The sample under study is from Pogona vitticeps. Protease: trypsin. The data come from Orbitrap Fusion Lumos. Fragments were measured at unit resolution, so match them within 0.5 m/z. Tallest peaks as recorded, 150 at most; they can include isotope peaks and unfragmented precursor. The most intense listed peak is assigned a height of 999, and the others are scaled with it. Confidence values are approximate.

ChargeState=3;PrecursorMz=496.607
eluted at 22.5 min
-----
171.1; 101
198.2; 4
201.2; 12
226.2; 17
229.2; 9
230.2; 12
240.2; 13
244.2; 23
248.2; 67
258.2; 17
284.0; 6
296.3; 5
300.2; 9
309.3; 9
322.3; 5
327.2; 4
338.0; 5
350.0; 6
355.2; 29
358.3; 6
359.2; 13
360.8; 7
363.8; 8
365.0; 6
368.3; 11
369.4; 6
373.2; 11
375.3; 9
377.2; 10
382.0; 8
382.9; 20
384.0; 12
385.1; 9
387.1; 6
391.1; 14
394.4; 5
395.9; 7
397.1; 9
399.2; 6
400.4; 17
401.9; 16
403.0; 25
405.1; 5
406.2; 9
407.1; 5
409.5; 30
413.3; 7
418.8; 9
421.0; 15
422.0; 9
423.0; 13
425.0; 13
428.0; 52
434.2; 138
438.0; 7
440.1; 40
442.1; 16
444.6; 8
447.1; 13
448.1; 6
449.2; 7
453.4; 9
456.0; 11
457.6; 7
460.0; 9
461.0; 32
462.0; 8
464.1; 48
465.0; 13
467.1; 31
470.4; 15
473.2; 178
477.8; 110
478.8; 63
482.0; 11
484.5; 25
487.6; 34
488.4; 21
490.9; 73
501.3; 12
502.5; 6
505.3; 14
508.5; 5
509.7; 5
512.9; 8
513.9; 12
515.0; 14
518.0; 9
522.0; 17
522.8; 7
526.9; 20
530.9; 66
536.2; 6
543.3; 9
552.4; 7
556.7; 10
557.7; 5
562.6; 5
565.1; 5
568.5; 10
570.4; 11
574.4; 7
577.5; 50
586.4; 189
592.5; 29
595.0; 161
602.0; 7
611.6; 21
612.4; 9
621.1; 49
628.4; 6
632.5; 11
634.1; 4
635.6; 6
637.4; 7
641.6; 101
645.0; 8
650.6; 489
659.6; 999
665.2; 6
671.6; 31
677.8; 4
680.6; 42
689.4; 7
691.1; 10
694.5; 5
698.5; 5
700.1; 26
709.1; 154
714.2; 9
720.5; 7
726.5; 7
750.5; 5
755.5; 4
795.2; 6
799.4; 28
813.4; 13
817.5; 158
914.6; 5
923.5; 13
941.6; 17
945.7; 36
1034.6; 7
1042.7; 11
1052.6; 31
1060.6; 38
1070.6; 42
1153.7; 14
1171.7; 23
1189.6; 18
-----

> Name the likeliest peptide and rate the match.
AVEQDKPKSKETK (confidence 99%)

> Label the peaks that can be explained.
y2 = 248.2, y5 = 592.5, y7 = 817.5, y7(2+) = 409.5, y8 = 945.7, y9 = 1060.6, y9(2+) = 530.9, y10(2+) = 595.0, y11(2+) = 659.6, y12(2+) = 709.1, b2 = 171.1, b11(2+) = 621.1, b12(2+) = 671.6, y11-18(2+) = 650.6, y12-18(2+) = 700.1, y12(3+) or y8(2+) = 473.2

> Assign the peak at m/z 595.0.
Ion: y10(2+). m/z: 595.0. Corresponds to the last 10 residues (QDKPKSKETK), charge 2+.

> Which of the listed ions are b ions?
b2, b11 and b12.

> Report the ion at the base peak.
m/z 659.6 is identified as y11(2+), representing the last 11 residues (EQDKPKSKETK), charge 2+.